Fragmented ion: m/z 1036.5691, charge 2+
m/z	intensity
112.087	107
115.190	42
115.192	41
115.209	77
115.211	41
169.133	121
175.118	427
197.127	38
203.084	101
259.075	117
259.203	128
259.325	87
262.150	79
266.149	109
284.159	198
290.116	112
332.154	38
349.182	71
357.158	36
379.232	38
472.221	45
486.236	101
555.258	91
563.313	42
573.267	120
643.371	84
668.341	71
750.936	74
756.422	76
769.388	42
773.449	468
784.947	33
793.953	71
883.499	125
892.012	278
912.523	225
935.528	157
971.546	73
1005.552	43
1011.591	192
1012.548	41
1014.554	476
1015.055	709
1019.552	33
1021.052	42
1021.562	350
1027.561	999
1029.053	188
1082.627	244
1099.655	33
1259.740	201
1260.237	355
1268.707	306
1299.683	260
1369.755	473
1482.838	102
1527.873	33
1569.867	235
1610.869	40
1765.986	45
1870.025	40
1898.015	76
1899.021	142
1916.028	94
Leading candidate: MASPVSITWAVRPLTLSSR - 99%
Mods: none | Molecular formula: C92H154N26O26S | Calculated monoisotopic mass: 2071.1248 Da | Cleavages seen: 12 of 18 | Organism: Homo sapiens
Explained peaks: 112.087 is R-17 immonium, 169.133 is PV-28 internal, 175.118 is y1, 197.127 is PV internal, 203.084 is b2, 262.150 is y2, 266.149 is SPV-18 internal, 284.159 is SPV internal, 290.116 is b3, 332.154 is y3-17, 349.182 is y3, 486.236 is b5, 555.258 is b6-18, 563.313 is y5, 573.267 is b6, 643.371 is y11^2+, 668.341 is b7-18, 756.422 is y7-17, 769.388 is b8-18, 773.449 is y7, 784.947 is y14-18^2+, 793.953 is y14^2+, 883.499 is y16-17^2+, 892.012 is y16^2+, 912.523 is y8-17, 935.528 is y17^2+, 1011.591 is y9-17, 1027.561 is p-18^2+, 1082.627 is y10-17, 1099.655 is y10, 1268.707 is y11-17, 1299.683 is b12, 1369.755 is y12-17, 1482.838 is y13-17, 1569.867 is y14-17, 1610.869 is b15, 1765.986 is y16-17, 1870.025 is a18, 1898.015 is b18, 1899.021 is b18 isotope

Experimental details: Sample organism: Homo sapiens. The proteins had been digested by trypsin. The technique used to fragment the peptides was HCD.